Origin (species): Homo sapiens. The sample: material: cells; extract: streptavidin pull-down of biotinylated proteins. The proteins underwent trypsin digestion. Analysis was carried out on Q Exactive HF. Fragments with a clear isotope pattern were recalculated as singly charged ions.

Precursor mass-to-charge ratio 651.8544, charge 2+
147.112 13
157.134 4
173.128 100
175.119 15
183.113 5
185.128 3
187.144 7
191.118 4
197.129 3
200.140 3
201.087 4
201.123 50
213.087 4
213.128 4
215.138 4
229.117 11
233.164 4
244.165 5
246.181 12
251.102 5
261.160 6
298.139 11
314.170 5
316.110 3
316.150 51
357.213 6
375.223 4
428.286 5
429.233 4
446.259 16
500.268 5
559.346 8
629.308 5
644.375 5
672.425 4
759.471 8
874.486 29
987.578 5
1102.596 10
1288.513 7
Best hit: TVDLIPVDQFR - 90%
Modified residues: none
Precursor error: -2.8 ppm
Bonds covered: 4 of 10
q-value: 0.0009
Protein: Leucine-rich repeat-containing protein 9 (LRRC9, Q6ZRR7)
Protein's organism: Homo sapiens
Order not shown by the fragments: T1-V2, I5-F10
Marked peaks: 175.119 = y1 +R | 1102.596 = y9 | 201.123 = b2 +TV | 316.150 = b3 +D | 429.233 = b4 +L | 183.113 = b2-H2O | 298.139 = b3-H2O | 173.128 = a2 | 197.129 = PV internal | 229.117 = DL internal